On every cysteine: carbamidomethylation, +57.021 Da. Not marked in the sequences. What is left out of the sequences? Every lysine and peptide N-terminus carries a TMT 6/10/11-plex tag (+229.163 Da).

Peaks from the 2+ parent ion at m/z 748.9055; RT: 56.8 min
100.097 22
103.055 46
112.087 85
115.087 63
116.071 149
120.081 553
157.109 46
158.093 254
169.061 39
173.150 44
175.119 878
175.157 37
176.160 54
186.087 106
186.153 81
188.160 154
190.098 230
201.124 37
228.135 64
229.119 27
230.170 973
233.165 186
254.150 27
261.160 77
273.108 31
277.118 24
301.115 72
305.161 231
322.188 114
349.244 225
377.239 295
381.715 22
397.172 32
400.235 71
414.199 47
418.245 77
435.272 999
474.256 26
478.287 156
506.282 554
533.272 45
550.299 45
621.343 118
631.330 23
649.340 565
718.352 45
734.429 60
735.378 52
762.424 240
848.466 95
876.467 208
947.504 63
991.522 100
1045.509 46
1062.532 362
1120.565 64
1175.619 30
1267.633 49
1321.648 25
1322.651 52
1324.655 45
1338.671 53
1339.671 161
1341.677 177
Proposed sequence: FEE[Methyl]LNADLFR (prob. 90%)
PTMs: methylation on E3
Formula: C66[13C]4H106N15[15N]O20
Theoretical neutral mass: 1495.7874 Da
Error: +6.1 ppm
Cleavages seen: 9 of 9
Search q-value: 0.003
Observed mass: 1495.796 Da
Fragment matches: {"112.09": "immonium R-NH3", "120.08": "immonium F", "157.11": "y1-H2O", "158.09": "y1-NH3", "175.12": "y1", "186.09": "int NA", "201.12": "int DL-CO", "228.14": "int LN", "229.12": "int DL", "230.17": "intact tag", "233.17": "int LF-CO", "261.16": "int LF", "273.11": "int EE[Methyl]", "301.12": "int NAD", "305.16": "y2-NH3", "322.19": "y2", "349.24": "a1", "377.24": "b1", "414.20": "int LNAD", "418.25": "y3-NH3", "435.27": "y3", "478.29": "a2", "506.28": "b2", "533.27": "y4-NH3", "550.30": "y4", "631.33": "b3-H2O", "649.34": "b3", "718.35": "y6-NH3", "734.43": "a4", "735.38": "y6", "762.42": "b4", "848.47": "y7", "876.47": "b5", "947.50": "b6", "991.52": "y8", "1045.51": "b7-NH3", "1062.53": "b7", "1120.57": "y9", "1175.62": "b8"}

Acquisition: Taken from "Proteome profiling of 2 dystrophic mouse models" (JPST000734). The sample was taken from Mus musculus. Sample conditions: strain: C57BL/6 background; material: tibialis anterior muscle; health: mixed: healthy and Duchenne muscular dystrophy models; multiplexed genotypes: wild type, mdx, mdx52 (3 mice each); fraction: IEF fraction 33. Peptides were generated by digestion with trypsin. Acquisition: HCD on Q Exactive.